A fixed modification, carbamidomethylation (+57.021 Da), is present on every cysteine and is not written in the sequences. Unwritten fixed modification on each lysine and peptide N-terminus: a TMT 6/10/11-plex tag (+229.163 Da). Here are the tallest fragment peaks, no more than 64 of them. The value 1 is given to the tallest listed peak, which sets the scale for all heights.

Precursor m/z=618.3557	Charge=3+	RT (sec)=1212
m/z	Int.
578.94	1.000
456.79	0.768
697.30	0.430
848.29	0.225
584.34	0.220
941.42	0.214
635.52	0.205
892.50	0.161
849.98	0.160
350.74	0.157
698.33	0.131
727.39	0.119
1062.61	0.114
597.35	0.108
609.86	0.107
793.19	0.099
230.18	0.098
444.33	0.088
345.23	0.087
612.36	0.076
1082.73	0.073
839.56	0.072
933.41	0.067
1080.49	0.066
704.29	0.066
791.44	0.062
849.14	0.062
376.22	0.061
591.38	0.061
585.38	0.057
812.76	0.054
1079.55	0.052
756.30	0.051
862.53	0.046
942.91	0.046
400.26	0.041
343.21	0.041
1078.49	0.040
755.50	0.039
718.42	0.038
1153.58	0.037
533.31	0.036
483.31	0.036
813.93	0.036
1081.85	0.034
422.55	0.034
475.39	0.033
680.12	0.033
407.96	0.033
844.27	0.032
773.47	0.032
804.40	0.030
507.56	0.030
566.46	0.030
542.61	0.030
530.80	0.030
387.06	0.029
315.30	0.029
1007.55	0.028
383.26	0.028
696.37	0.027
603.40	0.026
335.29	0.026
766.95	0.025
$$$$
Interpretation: IKPDEDLPSPGAR, almost certain, 99%
PTMs: only the fixed ones; Cleavages seen: 7 of 12; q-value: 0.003; Protein: Transcriptional activator GLI3 (GLI3, P10071)
Ions assigned: 578.94 b6^2; 456.79 b4^2; 697.30 y7; 584.34 y6; 941.42 y9; 635.52 b7^2; 350.74 b2^2; 698.33 y7+i; 727.39 b9^2; 585.38 y6+i; 400.26 y4; 343.21 b1; 1153.58 y11; 804.40 b11^2; 315.30 a1

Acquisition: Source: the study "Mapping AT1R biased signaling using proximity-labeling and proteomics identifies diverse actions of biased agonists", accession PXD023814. Taxonomy: Homo sapiens. The sample: material: cells (streptavidin-enriched proximity-labeled proteins); genotype: doxycycline-inducible AT1R-APEX overexpression; extract: biotin-streptavidin enrichment; method: TMT multiplexed labeling, Orbitrap. Proteolysis: trypsin. Peptides were fragmented with CID. The fragment scans are low resolution (about ±0.5 m/z).